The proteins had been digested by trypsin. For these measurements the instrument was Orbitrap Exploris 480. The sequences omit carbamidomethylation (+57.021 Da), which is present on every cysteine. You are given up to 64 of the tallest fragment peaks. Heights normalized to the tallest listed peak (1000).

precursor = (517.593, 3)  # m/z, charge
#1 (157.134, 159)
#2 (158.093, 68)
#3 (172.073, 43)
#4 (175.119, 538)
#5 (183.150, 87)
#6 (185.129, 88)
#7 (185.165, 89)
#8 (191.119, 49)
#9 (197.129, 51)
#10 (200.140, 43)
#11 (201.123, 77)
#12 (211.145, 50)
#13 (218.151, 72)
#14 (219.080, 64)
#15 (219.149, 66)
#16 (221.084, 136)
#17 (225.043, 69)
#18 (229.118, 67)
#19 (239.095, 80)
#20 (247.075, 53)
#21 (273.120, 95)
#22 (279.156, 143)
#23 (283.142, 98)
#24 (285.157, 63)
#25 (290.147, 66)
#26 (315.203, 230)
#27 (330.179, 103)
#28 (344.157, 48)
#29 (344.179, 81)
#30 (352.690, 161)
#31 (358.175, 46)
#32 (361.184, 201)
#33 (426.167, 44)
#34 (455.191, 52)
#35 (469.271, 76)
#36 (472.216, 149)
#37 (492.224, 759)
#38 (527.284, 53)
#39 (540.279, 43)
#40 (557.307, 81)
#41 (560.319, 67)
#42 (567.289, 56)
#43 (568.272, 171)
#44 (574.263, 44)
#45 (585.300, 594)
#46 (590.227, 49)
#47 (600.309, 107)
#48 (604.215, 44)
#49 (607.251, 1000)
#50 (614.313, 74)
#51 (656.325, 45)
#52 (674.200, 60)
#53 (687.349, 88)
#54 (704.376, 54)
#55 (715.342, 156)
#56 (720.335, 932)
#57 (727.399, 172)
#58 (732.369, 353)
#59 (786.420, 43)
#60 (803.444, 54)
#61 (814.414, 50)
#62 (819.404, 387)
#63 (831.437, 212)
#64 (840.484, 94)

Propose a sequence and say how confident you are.
#1 GDKGNLFVLDMADR - very high, 99%

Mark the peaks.
  158.093 y1-NH3
  172.073 int(GN)
  175.119 y1
  201.123 int(LD-CO)
  219.080 int(DM-CO)
  229.118 int(LD)
  247.075 int(DM)
  273.120 y2-NH3
  283.142 b3-H2O
  285.157 int(GNL)
  290.147 y2
  330.179 a4
  344.157 y3-NH3
  358.175 b4
  361.184 y3
  455.191 b5-NH3
  472.216 b5
  492.224 y4
  540.279 y9 2+
  557.307 a6
  567.289 b6-H2O
  568.272 b6-NH3
  585.300 b6
  590.227 y5-NH3
  607.251 y5
  704.376 a7
  715.342 b7-NH3
  720.335 y6
  732.369 b7
  803.444 a8
  814.414 b8-NH3
  819.404 y7
  831.437 b8

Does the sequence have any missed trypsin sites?
Yes; the enzyme missed 1, after K3.

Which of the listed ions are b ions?
b4, b5, b6, b7 and b8.